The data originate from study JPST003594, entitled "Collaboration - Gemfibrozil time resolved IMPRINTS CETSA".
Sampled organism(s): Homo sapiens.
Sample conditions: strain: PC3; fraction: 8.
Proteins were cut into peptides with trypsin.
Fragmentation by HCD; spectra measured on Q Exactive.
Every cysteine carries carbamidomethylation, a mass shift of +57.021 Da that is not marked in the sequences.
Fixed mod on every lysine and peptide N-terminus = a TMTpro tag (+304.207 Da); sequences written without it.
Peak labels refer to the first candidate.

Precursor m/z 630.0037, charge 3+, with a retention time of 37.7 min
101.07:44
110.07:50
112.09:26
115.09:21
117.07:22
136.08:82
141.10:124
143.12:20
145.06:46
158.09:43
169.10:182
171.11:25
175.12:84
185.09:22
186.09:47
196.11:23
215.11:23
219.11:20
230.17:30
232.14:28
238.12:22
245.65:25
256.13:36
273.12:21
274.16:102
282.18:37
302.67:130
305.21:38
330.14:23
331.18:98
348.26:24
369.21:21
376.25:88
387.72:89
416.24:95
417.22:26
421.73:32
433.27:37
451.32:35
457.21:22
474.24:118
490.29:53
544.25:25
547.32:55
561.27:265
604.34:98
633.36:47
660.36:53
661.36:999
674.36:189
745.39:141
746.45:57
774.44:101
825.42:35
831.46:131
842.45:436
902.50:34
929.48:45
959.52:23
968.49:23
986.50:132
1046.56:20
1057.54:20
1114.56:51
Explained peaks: b6 661.36, y9 842.45, y6 561.27, y7 674.36, internal-PA 169.10, y8 745.39, y11 986.50, b8 831.46, internal-PA-28 141.10, y5 474.24, b7 774.44, b5 604.34, b1 376.25, y1 175.12, a7 746.45, b4 547.32, b3 490.29, y13 1114.56, a6 633.36, internal-GQ 186.09, internal-GS 145.06, y10 929.48, imm Q 101.07, y1-17 158.09, intact tag 305.21, internal-PAL 282.18, b2 433.27, internal-SPA 256.13, y9-17 825.42, b9 902.50, y9^2 421.73, y2 232.14, y4 417.22, imm R-17 112.09, y6-17 544.25, internal-GL 171.11, a1 348.26, b10 959.52, y11-18 968.49, internal-SGGQ 330.14, y2-17 215.11, internal-SP 185.09, y5-17 457.21, internal-SPA-18 238.12, internal-GS-28 117.07, internal-GAGS 273.12, internal-SPAL 369.21, b11 1046.56, y12 1057.54, internal-GL-28 143.12
Proposed peptide: AGGGGGLGAGSPALSGGQGR
Estimated probability: 0.99
Molecular formula: C71[13C]7H131N25[15N]2O27
Calculated mass: 1886.9883 Da
Precursor mass error: +0.5 ppm
Cleavages seen: 18 of 19
Protein's organism: Homo sapiens
Stretches of unproven order: G17-Q18